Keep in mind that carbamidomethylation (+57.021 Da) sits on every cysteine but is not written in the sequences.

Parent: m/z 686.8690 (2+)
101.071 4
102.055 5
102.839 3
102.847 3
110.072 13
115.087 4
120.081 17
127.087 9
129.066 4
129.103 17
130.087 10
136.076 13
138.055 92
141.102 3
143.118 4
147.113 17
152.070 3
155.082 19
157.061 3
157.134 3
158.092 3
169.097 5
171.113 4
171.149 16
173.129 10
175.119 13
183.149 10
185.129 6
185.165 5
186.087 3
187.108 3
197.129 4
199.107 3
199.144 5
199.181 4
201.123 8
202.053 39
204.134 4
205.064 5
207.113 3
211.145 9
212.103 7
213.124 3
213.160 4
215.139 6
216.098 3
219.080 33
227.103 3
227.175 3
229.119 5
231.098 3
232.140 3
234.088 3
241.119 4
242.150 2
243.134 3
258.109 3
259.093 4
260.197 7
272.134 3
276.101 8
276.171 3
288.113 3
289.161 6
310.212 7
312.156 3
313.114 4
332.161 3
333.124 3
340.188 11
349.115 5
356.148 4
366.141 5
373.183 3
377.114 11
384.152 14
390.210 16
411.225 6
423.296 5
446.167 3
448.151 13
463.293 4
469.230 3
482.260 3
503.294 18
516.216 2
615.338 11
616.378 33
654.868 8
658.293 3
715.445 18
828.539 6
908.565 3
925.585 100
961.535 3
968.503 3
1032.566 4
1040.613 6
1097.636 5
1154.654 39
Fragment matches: 175.119 is y1 +R, 289.161 is y2 +N, 390.210 is y3 +T, 503.294 is y4 +L, 616.378 is y5 +L, 715.445 is y6 +V, 828.539 is y7 +L, 925.585 is y8 +P, 463.293 is y8++, 1040.613 is y9 +D, 1097.636 is y10 +G, 1154.654 is y11 +G, 219.080 is b2 +AM[Oxidation], 276.101 is b3 +G, 333.124 is b4 +G, 448.151 is b5 +D, 658.293 is b7 +PL, 158.092 is y1-NH3, 272.134 is y2-NH3, 373.183 is y3-NH3, 908.565 is y8-NH3, 155.082 is b2-CH4SO, 212.103 is b3-CH4SO, 384.152 is b5-CH4SO, 654.868 is parent-CH4SO++, 310.212 is internal PLV, 377.114 is internal M[Oxidation]GGD, 423.296 is internal PLVL
Rank 1: AM[Oxidation]GGDPLVLLTNR
Reliability: very high
Monoisotopic mass: 1371.7180 Da
Error: +3.9 ppm
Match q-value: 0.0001
Source protein: EGF-like domain-containing protein (gldi-2, Q7JP80)
Position in protein: 482-494
Observed mass: 1371.723 Da
Residues whose order the peaks leave open: A1-M2

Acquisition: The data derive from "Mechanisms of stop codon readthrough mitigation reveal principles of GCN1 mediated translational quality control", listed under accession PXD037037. Organisms in this study: Caenorhabditis elegans and Homo sapiens. The proteins were cleaved with trypsin. Acquisition details: instrument Q Exactive HF, fragmentation HCD.